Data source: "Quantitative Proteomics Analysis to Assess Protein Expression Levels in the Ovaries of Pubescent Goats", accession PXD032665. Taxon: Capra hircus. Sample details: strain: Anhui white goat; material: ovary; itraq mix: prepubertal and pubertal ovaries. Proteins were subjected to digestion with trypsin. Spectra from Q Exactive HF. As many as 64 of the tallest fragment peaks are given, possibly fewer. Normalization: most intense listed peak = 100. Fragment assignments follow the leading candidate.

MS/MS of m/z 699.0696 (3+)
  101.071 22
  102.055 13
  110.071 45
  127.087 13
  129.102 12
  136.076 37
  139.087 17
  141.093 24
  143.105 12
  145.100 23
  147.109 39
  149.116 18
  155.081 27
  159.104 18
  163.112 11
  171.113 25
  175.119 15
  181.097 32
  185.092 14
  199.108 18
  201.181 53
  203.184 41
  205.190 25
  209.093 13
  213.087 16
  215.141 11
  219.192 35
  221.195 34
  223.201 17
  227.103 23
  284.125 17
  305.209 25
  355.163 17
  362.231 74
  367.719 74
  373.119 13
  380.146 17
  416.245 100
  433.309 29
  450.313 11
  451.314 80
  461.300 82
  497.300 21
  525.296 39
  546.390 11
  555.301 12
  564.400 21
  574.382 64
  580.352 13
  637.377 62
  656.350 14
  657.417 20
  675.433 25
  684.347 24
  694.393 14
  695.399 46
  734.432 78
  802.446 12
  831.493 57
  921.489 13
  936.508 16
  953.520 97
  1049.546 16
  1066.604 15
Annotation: y1 +K[+304.2054] at 451.314; y2 +E at 580.352; y3 +G at 637.377; y4 +P at 734.432; y4 2+ at 367.719; y5 +P at 831.493; y5 2+ at 416.245; b1 +[+304.2054]-G at 362.231; b2 +V at 461.300; b3 +I at 574.382; b4 +T at 675.433; b6 +YD at 953.520; b7 +L at 1066.604; b4-H2O at 657.417; a2 at 433.309; a3 at 546.390; internal-PG-CO at 127.087; internal-PG at 155.081; internal-PT-CO at 171.113; internal-PT-H2O at 181.097; internal-PT at 199.108; internal-PGE at 284.125; internal-TYD at 380.146; imm(E) at 102.055; imm(Y) at 136.076; intact tag at 305.209
Suggested sequence: [+304.2054]-GVITYDLPTPPGEK[+304.2054] (confidence 0.99)
Modified residues: an iTRAQ 8-plex tag on the N-terminus and an iTRAQ 8-plex tag on K14; Formula: C82[13C]14H155N21[15N]2O28; Calculated mass: 2094.1822 Da; Share of listed intensity explained: 57%; Cleavages seen: 11 of 13; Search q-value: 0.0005; Neutral mass: 2094.187 Da; Specificity: one end was not made by the enzyme; Order not shown by the fragments: Y5-D6, P8-T9